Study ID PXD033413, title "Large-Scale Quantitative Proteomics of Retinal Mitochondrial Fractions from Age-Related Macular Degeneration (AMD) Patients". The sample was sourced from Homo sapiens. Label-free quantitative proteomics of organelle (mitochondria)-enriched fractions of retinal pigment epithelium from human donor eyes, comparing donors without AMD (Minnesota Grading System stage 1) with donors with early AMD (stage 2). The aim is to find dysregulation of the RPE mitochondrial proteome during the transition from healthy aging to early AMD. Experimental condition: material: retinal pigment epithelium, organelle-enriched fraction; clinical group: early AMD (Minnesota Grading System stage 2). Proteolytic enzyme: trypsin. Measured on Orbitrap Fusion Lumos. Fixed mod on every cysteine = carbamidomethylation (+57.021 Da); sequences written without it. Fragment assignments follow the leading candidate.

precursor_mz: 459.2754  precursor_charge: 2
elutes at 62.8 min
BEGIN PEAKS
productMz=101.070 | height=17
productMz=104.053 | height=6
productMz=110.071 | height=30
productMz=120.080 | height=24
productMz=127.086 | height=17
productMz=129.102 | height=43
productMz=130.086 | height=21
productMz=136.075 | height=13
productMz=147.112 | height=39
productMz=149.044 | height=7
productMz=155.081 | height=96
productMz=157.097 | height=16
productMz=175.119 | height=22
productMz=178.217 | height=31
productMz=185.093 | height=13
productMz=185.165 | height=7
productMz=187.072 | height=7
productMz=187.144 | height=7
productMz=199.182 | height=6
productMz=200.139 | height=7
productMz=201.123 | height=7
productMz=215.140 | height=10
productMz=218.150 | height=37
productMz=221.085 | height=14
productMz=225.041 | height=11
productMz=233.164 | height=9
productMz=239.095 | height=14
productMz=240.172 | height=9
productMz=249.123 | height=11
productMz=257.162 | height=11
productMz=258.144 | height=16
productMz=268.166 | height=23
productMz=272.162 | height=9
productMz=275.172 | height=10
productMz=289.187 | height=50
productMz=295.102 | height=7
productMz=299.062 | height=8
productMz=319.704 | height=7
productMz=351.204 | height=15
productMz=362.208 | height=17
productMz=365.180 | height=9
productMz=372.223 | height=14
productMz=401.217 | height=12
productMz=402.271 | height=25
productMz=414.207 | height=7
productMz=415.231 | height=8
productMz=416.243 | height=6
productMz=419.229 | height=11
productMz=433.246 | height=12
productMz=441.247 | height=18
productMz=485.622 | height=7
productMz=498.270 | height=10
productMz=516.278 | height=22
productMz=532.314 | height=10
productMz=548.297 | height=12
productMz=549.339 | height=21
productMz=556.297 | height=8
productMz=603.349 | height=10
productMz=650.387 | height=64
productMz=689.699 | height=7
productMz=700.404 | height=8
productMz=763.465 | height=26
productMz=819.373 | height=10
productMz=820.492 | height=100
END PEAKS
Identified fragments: 147.112 is y1 +K; 218.150 is y2 +A; 289.187 is y3 +A; 402.271 is y4 +I; 549.339 is y5 +F; 275.172 is y5++; 650.387 is y6 +T; 763.465 is y7 +I; 820.492 is y8 +G; 155.081 is b2 +PG; 268.166 is b3 +I; 516.278 is b5 +TF; 700.404 is b7 +IA; 129.102 is y1-H2O; 130.086 is y1-NH3; 200.139 is y2-H2O; 201.123 is y2-NH3; 272.162 is y3-NH3; 532.314 is y5-NH3; 351.204 is b4-H2O; 498.270 is b5-H2O; 127.086 is a2; 240.172 is a3; 187.144 is int. IT-CO; 215.140 is int. IT; 249.123 is int. TF; 362.208 is int. ITF; 419.229 is int. GITF; 433.246 is int. TFIA; 120.080 is immonium F
Possible identities:
1. PGITFIAAK | 99%
Chemical formula: C44H72N10O11; Monoisotopic mass: 916.5382 Da; Precursor error: -2.1 ppm; Backbone bonds with an ion: 8 of 8; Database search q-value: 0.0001; Protein: Cathepsin D (CTSD, P07339); Residues: 186-194; Residues the ladder does not order: none